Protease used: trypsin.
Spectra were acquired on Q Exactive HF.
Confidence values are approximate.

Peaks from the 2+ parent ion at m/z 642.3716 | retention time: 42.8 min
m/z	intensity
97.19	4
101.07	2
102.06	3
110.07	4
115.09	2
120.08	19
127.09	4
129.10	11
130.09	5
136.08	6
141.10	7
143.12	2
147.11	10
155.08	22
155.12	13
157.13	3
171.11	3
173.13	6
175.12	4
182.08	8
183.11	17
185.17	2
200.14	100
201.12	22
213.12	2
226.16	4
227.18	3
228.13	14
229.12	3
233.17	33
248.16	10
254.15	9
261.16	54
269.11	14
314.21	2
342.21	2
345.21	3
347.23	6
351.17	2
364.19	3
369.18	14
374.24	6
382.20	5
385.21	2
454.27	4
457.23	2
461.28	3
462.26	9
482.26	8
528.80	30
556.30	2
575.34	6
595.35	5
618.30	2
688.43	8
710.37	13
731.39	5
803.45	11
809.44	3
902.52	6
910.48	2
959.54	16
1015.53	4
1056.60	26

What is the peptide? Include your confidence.
NIPGVDLIDVTK 99%

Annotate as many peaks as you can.
ion	m/z
a2	200.14
y10^2	528.80
y10	1056.60
int(VT)	201.12
int(PG)	155.08
int(VT-18)	183.11
y9	959.54
b2	228.13
int(PGVD)	369.18
y7	803.45
y1-18	129.10
y1	147.11
y2	248.16
int(PGV)	254.15
y4	462.26
int(PGVDL)	482.26
y6	688.43
int(VT-28)	173.13
y3	347.23
y5	575.34
y8	902.52
int(PGVDLI)	595.35
y1-17	130.09
int(PG-28)	127.09
int(LI)	227.18
int(DL)	229.12
int(DLID)	457.23
int(DLI)	342.21
int(GVDL)	385.21

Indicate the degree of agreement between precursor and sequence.
A theoretical m/z of 642.3639 puts the error at +12.0 ppm.

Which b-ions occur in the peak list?
b2.

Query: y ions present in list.
y1, y2, y3, y4, y5, y6, y7, y8, y9 and y10.